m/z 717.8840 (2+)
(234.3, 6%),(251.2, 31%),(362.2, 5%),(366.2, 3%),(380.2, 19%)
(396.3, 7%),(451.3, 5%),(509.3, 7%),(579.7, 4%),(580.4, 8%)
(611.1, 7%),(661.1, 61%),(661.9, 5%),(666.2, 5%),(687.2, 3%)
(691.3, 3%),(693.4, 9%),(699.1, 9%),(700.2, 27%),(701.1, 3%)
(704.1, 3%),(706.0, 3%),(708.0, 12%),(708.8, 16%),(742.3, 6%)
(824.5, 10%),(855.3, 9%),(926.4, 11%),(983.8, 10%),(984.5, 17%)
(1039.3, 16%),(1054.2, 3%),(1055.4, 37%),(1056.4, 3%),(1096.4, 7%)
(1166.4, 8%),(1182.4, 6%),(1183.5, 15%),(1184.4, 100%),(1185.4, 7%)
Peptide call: IHEAC[+57.0215]MLALGSVK[+6.0201]
P(correct): 0.99
Competing matches: none
Modifications: carbamidomethylation on C5 and a heavy SILAC label on K13 | Theoretical neutral mass: 1433.7466 Da | From protein: Importin-9 (Ipo9, Q91YE6) | Protein positions: 446-458 | Organism: Mus musculus | Precursor neutral mass: 1433.753 Da
Fragment ions:
ion	m/z
y11	1184.4
y12++	661.1
y10	1055.4
b2	251.2
b3	380.2
y9	984.5
b9	1039.3
parent-H2O++	708.8
b11	1183.5
b8	926.4
y8	824.5
b7	855.3
y7	693.4
y11-H2O or b11-NH3	1166.4
y6	580.4
y11 M+1	1185.4
y5	509.3
b5	611.1
y4	396.3
b10	1096.4
b6	742.3
b3-H2O	362.2
b4	451.3
y10 M+1	1056.4

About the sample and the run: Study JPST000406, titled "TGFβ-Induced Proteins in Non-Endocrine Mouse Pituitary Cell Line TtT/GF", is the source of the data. The sample was prepared from Mus musculus. Sample conditions: strain: TtT/GF; material: cultured cells; silac mix: vehicle (light) and SB431542 TGFβ receptor I inhibitor (heavy); fraction: fraction 15. Protease for the digest: trypsin. Spectrometer: LTQ Orbitrap. The fragment scans are low resolution (about ±0.5 m/z).